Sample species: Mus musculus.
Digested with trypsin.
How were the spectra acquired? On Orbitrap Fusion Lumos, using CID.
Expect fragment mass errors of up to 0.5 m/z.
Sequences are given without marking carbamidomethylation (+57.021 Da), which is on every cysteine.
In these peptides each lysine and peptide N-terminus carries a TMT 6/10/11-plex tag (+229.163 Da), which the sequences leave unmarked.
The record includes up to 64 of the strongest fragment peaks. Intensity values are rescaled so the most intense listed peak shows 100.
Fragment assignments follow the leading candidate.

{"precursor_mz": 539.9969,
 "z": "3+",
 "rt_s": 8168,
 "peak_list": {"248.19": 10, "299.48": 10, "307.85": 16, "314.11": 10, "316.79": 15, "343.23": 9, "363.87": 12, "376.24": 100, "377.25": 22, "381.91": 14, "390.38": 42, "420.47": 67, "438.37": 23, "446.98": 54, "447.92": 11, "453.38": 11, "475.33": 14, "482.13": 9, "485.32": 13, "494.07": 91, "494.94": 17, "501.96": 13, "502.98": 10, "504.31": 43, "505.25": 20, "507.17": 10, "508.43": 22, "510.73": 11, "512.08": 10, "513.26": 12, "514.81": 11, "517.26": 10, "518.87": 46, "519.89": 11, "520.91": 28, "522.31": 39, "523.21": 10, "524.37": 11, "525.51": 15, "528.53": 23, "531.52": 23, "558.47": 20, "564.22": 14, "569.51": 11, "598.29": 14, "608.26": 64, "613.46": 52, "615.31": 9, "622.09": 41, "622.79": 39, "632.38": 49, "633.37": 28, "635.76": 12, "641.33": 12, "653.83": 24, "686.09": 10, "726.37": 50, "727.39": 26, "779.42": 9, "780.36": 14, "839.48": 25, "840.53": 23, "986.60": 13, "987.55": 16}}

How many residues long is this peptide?
Residue count: 10.

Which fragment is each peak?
{"376.24": "y1", "504.31": "y2", "632.38": "y3", "316.79": "y3 2+", "779.42": "y4", "390.38": "y4 2+", "446.98": "y5 2+", "510.73": "y6 2+", "343.23": "b1", "485.32": "b3", "598.29": "b4", "726.37": "b5", "363.87": "b5 2+", "839.48": "b6", "420.47": "b6 2+", "986.60": "b7", "494.07": "b7 2+", "622.09": "b9 2+", "615.31": "y3-NH3", "377.25": "y1 13C", "727.39": "b5 13C"}

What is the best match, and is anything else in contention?
LAALQLM[+15.9949]QQK (confidence 99%)

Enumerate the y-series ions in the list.
y1, y2, y3, y4, y5 and y6.

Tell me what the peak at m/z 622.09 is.
m/z 622.09 is assigned as b9 2+, that is, the first 9 residues (LAALQLMQQ), charge 2+.

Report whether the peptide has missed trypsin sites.
Count: 0.

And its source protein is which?
Clustered mitochondria protein homolog (Cluh, Q5SW19), residues 623 to 632.